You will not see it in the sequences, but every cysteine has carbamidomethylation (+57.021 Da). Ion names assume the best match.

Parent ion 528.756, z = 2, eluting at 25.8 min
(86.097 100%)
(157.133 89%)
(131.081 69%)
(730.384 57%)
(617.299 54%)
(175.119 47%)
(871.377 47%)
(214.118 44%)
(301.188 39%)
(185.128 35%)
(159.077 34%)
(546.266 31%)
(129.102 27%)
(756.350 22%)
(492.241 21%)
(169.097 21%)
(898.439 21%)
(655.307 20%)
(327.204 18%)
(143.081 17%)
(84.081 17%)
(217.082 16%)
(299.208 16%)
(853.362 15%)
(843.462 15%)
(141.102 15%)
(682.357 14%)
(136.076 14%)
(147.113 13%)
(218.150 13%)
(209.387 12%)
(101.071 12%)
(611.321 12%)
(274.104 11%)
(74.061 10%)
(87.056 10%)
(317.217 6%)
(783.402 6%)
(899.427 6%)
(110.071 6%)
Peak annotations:
147.113: y1
218.150: y2
317.217: y3
611.321: y5
682.357: y6
783.402: y7
898.439: y8
159.077: b2
274.104: b3
129.102: y1-H2O
299.208: y3-H2O
131.081: a2
74.061: Imm-T
84.081: Imm-K-NH3
136.076: Imm-Y
Top hit: SADTAMYVAK (0.99)
Mods: none | Formula: C45H73N11O16S | Intensity explained: 27% | Observed mass: 1055.497 Da
Further peaks fit a co-eluting peptide: AAAIIAGANER/2 at m/z 528.79, with b2 143.081, y1 175.119, b3 214.118, b4 327.204, y5 546.266, y6 617.299, y7 730.384

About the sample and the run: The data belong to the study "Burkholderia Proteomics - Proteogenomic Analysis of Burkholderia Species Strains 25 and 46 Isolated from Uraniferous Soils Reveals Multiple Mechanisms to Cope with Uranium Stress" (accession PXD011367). Biological source: Burkholderia sp. H5.7(2011). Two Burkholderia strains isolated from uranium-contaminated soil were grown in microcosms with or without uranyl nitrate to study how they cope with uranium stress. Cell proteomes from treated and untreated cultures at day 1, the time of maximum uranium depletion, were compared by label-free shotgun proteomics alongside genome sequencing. Conditions of this sample: strain: SRS-46; genome: SAMN08567954; material: cells; treatment: uranyl nitrate; dose: 1000 µM uranium; time: 1 day; medium: 4 M medium with 0.04% yeast extract. The digesting enzyme was trypsin. The mass spectrometer was Q Exactive.